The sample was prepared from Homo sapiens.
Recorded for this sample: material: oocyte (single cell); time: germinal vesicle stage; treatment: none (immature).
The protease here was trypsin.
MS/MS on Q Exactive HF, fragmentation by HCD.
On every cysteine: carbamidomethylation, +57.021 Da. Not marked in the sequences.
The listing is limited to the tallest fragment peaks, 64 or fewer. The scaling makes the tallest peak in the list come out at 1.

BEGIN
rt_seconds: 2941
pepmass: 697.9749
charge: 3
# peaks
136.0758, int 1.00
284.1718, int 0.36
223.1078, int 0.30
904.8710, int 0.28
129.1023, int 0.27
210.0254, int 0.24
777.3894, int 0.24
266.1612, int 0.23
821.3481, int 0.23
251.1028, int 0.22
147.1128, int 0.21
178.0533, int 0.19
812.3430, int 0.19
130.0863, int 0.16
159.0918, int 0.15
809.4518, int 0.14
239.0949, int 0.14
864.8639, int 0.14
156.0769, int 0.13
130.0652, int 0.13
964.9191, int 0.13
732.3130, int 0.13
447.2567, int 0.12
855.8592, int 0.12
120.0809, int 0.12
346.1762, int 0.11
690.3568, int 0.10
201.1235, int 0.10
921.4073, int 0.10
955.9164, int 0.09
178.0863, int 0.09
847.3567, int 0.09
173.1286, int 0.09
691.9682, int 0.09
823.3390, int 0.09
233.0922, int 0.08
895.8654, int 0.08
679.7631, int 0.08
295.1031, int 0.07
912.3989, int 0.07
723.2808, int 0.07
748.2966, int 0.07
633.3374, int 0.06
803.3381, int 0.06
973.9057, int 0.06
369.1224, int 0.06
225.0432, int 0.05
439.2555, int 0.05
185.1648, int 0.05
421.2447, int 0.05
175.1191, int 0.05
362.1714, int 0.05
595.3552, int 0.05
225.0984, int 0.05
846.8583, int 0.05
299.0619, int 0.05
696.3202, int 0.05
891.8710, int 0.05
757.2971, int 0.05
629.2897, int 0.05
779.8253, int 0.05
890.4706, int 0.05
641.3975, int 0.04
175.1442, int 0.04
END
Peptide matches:
  YSLSPGIGYMIQDTEDHK and a potassium ion in place of a proton (+37.956 Da), position not fixed by the fragments, 40%
Precursor neutral mass: 2090.903 Da
Marked peaks: y1-H2O at 129.1023, y1-NH3 at 130.0863, immonium Y at 136.0758, y1 at 147.1128, SL-CO internal at 173.1286, SL internal at 201.1235, a2 at 223.1078, b2-H2O at 233.0922, b2 at 251.1028, y2-H2O at 266.1612, y2 at 284.1718, b3-H2O at 346.1762, y5 at 629.2897, precursor-H2O^3 at 691.9682, y14-H2O^2 at 812.3430, y14^2 at 821.3481, y15-H2O^2 at 855.8592, y15^2 at 864.8639, y16-H2O^2 at 912.3989, y16^2 at 921.4073, y17-H2O^2 at 955.9164, y17^2 at 964.9191